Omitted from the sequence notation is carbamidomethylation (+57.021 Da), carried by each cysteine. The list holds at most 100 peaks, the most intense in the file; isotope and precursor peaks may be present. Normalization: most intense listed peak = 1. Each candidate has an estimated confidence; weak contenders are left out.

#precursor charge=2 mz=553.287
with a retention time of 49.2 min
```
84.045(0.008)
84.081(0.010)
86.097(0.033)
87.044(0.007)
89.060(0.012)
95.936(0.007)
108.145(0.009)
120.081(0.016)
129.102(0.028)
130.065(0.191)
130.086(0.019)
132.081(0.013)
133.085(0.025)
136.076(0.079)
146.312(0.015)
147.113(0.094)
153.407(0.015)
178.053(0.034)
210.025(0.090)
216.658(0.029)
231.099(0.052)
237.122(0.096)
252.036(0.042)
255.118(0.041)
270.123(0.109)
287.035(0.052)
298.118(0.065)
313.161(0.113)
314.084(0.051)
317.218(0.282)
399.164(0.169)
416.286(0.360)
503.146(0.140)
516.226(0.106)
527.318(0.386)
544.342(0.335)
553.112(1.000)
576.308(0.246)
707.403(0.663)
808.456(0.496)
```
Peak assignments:
mz,ion
147.11,y1 +K
317.22,y3 +GL
416.29,y4 +V
544.34,y5 +Q
707.40,y6 +Y
808.46,y7 +T
298.12,b2 +(pyro)-QW
399.16,b3 +T
129.10,y1-H2O
130.09,y1-NH3
527.32,y5-NH3
84.05,a1
270.12,a2
84.08,immonium K-NH3
86.10,immonium L/I
136.08,immonium Y
Match: (pyro)-QWTYQVGLK
Assignment confidence: very high, 99%
Formula: C53H76N12O14
Theoretical neutral mass: 1104.5604 Da
Bonds covered: 6 of 8
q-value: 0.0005
Measured neutral mass: 1104.559 Da
Residues whose order the peaks leave open: Q1-W2, G7-L8

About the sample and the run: Proteolysis: trypsin. Tandem mass spectra were obtained on Q Exactive.